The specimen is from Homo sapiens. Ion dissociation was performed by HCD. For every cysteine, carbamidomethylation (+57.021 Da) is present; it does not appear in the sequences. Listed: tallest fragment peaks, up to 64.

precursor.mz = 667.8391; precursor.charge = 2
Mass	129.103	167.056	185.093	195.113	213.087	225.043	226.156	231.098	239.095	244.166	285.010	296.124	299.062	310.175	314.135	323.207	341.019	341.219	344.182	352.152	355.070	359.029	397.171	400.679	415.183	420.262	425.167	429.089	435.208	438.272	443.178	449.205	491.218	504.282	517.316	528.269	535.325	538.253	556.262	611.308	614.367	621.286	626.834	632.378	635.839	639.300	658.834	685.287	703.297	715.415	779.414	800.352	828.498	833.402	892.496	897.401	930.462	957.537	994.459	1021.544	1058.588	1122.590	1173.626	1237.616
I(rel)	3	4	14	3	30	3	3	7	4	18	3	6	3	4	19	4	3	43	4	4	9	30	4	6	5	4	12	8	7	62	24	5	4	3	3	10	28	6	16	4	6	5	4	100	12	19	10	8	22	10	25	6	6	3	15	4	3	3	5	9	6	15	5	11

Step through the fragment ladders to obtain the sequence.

The uncharged mass of the precursor at m/z 667.8391 (2+) is 1333.664 Da.

y series, read from the C-terminus, starting from water plus a proton (19.018):
y2 244.166: +225.148 = a gap consistent with K + P
y3 341.219: +97.053 = P
y4 438.272: +97.053 = P
y5 535.325: +97.053 = P
y6 632.378: +97.053 = P
y7 779.414: +147.036 = M(+15.99)
y8 892.496: +113.082 = L/I
y9 1021.544: +129.048 = E
y10 1122.590: +101.046 = T
y11 1237.616: +115.026 = D
End of the y ladder to MH+: 97.05 = P

b series (read from the N-terminus; start 1.007, a proton):
b2 213.087: +212.080 = a gap consistent with D + P
b3 314.135: +101.048 = T
b4 443.178: +129.043 = E
b5 556.262: +113.084 = L/I
b6 703.297: +147.035 = M(+15.99)
b7 800.352: +97.055 = P
b8 897.401: +97.049 = P
b9 994.459: +97.058 = P
Remaining mass between the last b ion and MH+ - H2O: 322.20 = a gap, not read here

The steps fix PDTELM(+15.99)PPPP<gap 225.148>, where a mass stands for residues that they leave open. Mass does not tell L from I, so L stands for either.

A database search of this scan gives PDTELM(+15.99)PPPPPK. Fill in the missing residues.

Gap 225.148 -> PK (225.148)
Total: 1333.659 Da calculated, 1333.664 Da from the precursor.

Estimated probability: 99%
Fragment matches: 129.103 y1-H2O; 185.093 a2; 195.113 internal-PP; 213.087 b2; 226.156 y2-H2O; 231.098 internal-TE; 244.166 y2; 296.124 b3-H2O; 314.135 b3; 323.207 y3-H2O; 341.219 y3; 344.182 internal-TEL; 415.183 a4; 420.262 y4-H2O; 425.167 b4-H2O; 438.272 y4; 443.178 b4; 491.218 internal-TELM(+15.99); 528.269 a5; 535.325 y5; 538.253 b5-H2O; 556.262 b5; 632.378 y6; 635.839 parent-CH4SO^2; 639.300 b6-CH4SO; 658.834 parent-H2O^2; 685.287 b6-H2O; 703.297 b6; 715.415 y7-CH4SO; 779.414 y7; 800.352 b7; 828.498 y8-CH4SO; 833.402 b8-CH4SO; 892.496 y8; 897.401 b8; 930.462 b9-CH4SO; 957.537 y9-CH4SO; 994.459 b9; 1021.544 y9; 1058.588 y10-CH4SO; 1122.590 y10; 1237.616 y11